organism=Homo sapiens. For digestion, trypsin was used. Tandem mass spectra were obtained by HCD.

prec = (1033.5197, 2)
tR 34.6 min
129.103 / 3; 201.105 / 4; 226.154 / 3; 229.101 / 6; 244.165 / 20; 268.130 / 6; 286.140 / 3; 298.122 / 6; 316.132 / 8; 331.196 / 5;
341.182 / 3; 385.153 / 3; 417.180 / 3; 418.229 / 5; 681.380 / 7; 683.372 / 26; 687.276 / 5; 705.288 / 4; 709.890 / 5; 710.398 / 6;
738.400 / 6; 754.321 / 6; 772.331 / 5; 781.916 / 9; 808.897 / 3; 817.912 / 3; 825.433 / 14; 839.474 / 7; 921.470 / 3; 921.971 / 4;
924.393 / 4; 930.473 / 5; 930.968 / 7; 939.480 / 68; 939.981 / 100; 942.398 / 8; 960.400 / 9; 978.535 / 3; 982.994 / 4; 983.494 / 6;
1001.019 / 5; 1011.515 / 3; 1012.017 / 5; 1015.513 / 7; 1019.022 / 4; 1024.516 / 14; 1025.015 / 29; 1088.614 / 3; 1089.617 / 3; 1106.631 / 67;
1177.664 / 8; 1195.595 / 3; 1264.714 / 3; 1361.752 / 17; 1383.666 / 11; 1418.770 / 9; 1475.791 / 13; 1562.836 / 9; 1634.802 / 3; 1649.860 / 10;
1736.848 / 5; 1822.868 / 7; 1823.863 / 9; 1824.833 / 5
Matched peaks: 244.17 -> y2 +PK, 331.20 -> y3 +S, 418.23 -> y4 +S, 683.37 -> y7 +PPA, 839.47 -> y8 +R, 1106.63 -> y11 +PGL, 1177.66 -> y12 +A, 1361.75 -> y14 +PS, 681.38 -> y14^2, 1418.77 -> y15 +G, 709.89 -> y15^2, 1475.79 -> y16 +G, 738.40 -> y16^2, 1562.84 -> y17 +S, 781.92 -> y17^2, 1649.86 -> y18 +S, 825.43 -> y18^2, 939.48 -> y20^2 +PM, 982.99 -> y21^2 +S, 286.14 -> b3 +TSP, 417.18 -> b4 +M, 705.29 -> b8, 960.40 -> b11 +PSA, 1383.67 -> b15, 1822.87 -> b20, 129.10 -> y1-H2O, 226.15 -> y2-H2O, 1088.61 -> y11-H2O, 930.47 -> y20-H2O^2, 930.97 -> y20-NH3^2, 268.13 -> b3-H2O, 687.28 -> b8-H2O, 942.40 -> b11-H2O, 1024.52 -> precursor-H2O^2, 1025.02 -> precursor-NH3^2, 201.11 -> int PM-CO, 229.10 -> int PM, 298.12 -> int SPM-H2O, 316.13 -> int SPM, 710.40 -> y15^2 iso1, 939.98 -> y20^2 iso1, 983.49 -> y21^2 iso1, 1089.62 -> y11-H2O iso1, 1823.86 -> b20 iso1
First choice: TSPMSSGGPSAPGLRPPASSPK (confidence 0.99)
Mods: none | Chemical formula: C87H144N26O30S | Theoretical neutral mass: 2065.0262 Da | Source protein: Sex comb on midleg-like protein 4 (SCML4, Q8N228) | Taxon: Homo sapiens